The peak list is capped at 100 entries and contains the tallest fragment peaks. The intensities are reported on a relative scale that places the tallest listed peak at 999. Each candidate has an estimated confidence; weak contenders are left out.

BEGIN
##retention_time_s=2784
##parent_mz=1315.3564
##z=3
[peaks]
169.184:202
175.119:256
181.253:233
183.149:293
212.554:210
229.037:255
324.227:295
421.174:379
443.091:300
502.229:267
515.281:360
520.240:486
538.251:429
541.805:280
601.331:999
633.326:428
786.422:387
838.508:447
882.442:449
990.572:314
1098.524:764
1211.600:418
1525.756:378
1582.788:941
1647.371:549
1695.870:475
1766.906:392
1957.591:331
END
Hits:
1. TSSYVLPILTTAQISTIGETTAIGGGTVISEGSHPVTER [0.90]
Mods: none
Theoretical neutral mass: 3943.0426 Da
Mass error: +1.2 ppm
Explained intensity: 66%
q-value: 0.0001
Organism: Flavobacterium johnsoniae
Neutral mass: 3943.047 Da
Residues whose order the peaks leave open: T1-V5, P7-T21, G25-V28, S30-E31, G32-H34, P35-E38
Peak labels:
| m/z | ion |
|---|---|
| 175.12 | y1+ |
| 324.23 | internal LPI |
| 421.17 | b4-H2O+ |
| 520.24 | b5-H2O+ |
| 538.25 | b5+ |
| 601.33 | y5+ |
| 633.33 | b6-H2O+ |
| 882.44 | y8+ |
| 1098.52 | y10+ |
| 1211.60 | y11+ |
| 1525.76 | y15+ |
| 1582.79 | y16+ |
| 1647.37 | y33++ |
| 1695.87 | y17+ |
| 1766.91 | y18+ |

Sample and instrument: The sample comes from Flavobacterium johnsoniae UW101. The study characterises the O-glycoproteome of the gliding Bacteroidota bacterium Flavobacterium johnsoniae, identifying glycosylation sites and the major glycan structure. Cells were fractionated into membrane (cell envelope), soluble and culture fluid fractions. Each fraction was separated by SDS-PAGE into 12 bands and analysed. Conditions of this sample: strain: UW101; extract: SDS-PAGE gel bands, trypsin digest. Digestion of the proteins employed trypsin. MS instrument: Orbitrap Fusion Lumos.